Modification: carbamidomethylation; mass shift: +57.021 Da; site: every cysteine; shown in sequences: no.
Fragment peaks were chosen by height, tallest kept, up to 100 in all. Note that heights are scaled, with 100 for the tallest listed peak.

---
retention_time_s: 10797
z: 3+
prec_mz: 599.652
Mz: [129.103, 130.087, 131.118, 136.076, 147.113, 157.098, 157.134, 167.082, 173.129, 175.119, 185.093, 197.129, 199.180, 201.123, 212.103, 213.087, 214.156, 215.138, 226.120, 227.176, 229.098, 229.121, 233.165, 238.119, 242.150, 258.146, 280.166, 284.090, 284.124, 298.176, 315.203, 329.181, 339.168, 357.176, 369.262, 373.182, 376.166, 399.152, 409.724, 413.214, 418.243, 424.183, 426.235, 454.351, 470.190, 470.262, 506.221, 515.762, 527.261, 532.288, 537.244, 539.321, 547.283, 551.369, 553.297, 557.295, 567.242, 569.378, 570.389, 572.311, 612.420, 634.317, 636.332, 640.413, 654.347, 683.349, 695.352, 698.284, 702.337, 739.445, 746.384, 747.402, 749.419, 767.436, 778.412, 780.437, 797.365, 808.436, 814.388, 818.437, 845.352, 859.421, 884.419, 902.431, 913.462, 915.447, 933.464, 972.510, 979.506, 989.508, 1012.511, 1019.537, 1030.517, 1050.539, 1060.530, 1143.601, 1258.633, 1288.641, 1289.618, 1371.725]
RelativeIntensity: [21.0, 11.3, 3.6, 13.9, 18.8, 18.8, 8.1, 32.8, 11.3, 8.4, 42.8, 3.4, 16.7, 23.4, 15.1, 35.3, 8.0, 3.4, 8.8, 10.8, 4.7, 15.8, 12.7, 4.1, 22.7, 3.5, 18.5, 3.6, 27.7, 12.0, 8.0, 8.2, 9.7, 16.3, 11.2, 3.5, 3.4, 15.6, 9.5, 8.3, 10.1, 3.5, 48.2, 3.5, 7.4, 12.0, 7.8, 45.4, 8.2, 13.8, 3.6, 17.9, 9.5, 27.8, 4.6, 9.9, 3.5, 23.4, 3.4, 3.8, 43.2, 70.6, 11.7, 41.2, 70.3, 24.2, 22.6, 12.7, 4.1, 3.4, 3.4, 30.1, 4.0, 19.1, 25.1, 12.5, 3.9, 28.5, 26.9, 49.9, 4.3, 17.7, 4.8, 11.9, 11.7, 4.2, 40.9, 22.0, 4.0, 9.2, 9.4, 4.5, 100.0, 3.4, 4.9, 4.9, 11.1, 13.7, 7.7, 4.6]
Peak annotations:
147.113: y1
418.243: y3
547.283: y4
634.317: y5
747.402: y6
818.437: y7
409.724: y7++
933.464: y8
1030.517: y9
515.762: y9++
1143.601: y10
572.311: y10++
1258.633: y11
1371.725: y12
185.093: b2
298.176: b3
426.235: b4
539.321: b5
654.347: b6
767.436: b7
979.506: b9
1050.539: b10
129.103: y1-H2O
130.087: y1-NH3
915.447: y8-H2O
1012.511: y9-H2O
167.082: b2-H2O
280.166: b3-H2O
636.332: b6-H2O
749.419: b7-H2O
157.098: a2
173.129: int. SL-CO
201.123: int. SL
213.087: int. PD
214.156: int. LQ-CO
242.150: int. LQ
284.124: int. PDA
329.181: int. SLQ
357.176: int. QID
373.182: int. SER
470.262: int. LQID
Interpretation: PSLQIDIPDALSERDK
Match confidence: confident
Could also be: none
Modifications: none; Monoisotopic mass: 1795.9316 Da; Explained intensity: 58%; Bonds covered: 13 of 15; Protein match: Sorting nexin-5 (SNX5, Q9Y5X3); Location: 29-44; Species: Homo sapiens; Precursor neutral mass: 1795.934 Da; Stretches of unproven order: P1-S2, R14-D15

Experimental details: Source organism: Homo sapiens. Recorded for this sample: material: high-grade serous ovarian tumour tissue; clinical group: high-grade serous ovarian cancer. Ion dissociation was performed by HCD.